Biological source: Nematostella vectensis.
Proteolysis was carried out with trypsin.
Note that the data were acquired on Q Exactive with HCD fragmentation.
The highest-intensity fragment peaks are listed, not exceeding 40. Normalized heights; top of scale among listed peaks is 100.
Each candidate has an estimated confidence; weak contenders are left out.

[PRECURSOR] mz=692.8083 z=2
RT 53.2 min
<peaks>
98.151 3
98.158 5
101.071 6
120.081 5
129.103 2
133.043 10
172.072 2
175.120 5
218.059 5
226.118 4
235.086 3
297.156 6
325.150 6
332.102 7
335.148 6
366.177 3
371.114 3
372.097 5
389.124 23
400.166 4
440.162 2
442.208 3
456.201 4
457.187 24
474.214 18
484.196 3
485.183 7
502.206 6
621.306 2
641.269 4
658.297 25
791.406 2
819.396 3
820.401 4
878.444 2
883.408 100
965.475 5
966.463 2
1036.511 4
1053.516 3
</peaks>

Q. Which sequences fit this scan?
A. C[Carbamidomethyl]GNGIPQPPEC[Carbamidomethyl]R
How sure: 0.99

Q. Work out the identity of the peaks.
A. 883.408 = y7, 658.297 = y5, 389.124 = b4, 474.214 = a5, 133.043 = a1, 485.183 = b5-NH3, 332.102 = b3, 101.071 = imm Q, 502.206 = b5, 335.148 = y2, 218.059 = b2, 372.097 = b4-NH3, 175.120 = y1, 226.118 = int PQ, 641.269 = y5-NH3, 442.208 = y7++, 484.196 = b5-H2O, 1053.516 = y9, 371.114 = b4-H2O, 172.072 = int GN

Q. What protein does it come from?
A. UMOD/GP2/OIT3-like D8C domain-containing protein (NEMVEDRAFT_v1g239786, A7RPI5), residues 164 to 175 (shared; other genes: 3).

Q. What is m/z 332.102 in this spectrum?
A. Ion b3 is the peak at m/z 332.102: the first 3 residues (CGN), charge 1+.

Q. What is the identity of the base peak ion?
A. The peak at m/z 883.408 is y7: the last 7 residues (PQPPECR), charge 1+.

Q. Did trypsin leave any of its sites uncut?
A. No, none.